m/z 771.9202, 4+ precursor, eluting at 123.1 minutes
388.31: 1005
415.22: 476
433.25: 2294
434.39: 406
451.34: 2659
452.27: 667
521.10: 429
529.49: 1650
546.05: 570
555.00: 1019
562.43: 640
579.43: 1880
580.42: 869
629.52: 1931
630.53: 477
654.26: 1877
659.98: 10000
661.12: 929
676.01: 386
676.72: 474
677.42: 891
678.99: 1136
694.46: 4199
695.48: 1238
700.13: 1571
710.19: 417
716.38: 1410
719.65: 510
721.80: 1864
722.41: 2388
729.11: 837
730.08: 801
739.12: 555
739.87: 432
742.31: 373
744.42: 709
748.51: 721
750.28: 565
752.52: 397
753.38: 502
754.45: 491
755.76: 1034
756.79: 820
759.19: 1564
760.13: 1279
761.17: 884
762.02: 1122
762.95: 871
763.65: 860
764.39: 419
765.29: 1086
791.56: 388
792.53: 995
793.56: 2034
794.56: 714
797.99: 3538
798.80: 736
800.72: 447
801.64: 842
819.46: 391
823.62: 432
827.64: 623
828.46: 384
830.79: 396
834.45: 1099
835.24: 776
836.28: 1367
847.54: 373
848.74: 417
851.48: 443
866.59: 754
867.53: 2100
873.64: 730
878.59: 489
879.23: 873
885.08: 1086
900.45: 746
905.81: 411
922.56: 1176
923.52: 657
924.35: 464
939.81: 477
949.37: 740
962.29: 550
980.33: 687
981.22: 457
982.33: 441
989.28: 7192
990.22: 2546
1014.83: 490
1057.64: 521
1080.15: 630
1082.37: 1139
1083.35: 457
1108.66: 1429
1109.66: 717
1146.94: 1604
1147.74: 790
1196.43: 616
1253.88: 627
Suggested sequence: [TMTpro]-QPVGNQEMENLK[TMTpro]WEVDQK[TMTpro]
Est. probability: 99%
Runners-up: none
Mods: a TMTpro tag on the N-terminus, a TMTpro tag on K12 and a TMTpro tag on K18 | Formula: C117[13C]21H221N29[15N]6O41S | Calculated mass: 3083.6532 Da | Precursor error: -0.5 ppm | Bonds covered: 10 of 17 | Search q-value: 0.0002 | Source protein: Golgin subfamily A member 3 (GOLGA3, Q08378) | Location: 1279-1296 | Species: Homo sapiens
What each peak is:
433.25	b1
451.34	y1
452.27	y1 M+1
555.00	y6++
562.43	y2-NH3
579.43	y2
580.42	y2 M+1
629.52	b3
630.53	b3 M+1
677.42	y3-NH3
694.46	y3
695.48	y3 M+1
716.38	b10++
793.56	y4
794.56	y4 M+1
922.56	y5
923.52	y5 M+1
989.28	b12++
1057.64	b7
1082.37	b13++
1108.66	y6
1109.66	y6 M+1
1146.94	b14++

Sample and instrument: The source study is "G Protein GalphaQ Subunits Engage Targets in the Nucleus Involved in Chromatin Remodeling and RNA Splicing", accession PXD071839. Species sampled: Homo sapiens. Sample conditions: strain: HEK293A; material: cells; extract: streptavidin pulldown of biotinylated proteins; multiplexed conditions: Galphaq(Q209L)-TurboID, Galphaq(wild type)-TurboID, TurboID-CaaX control. Protein cleavage by trypsin. Fragmentation by CID; spectra measured on Orbitrap Fusion. Fragments were measured at unit resolution, so match them within 0.5 m/z.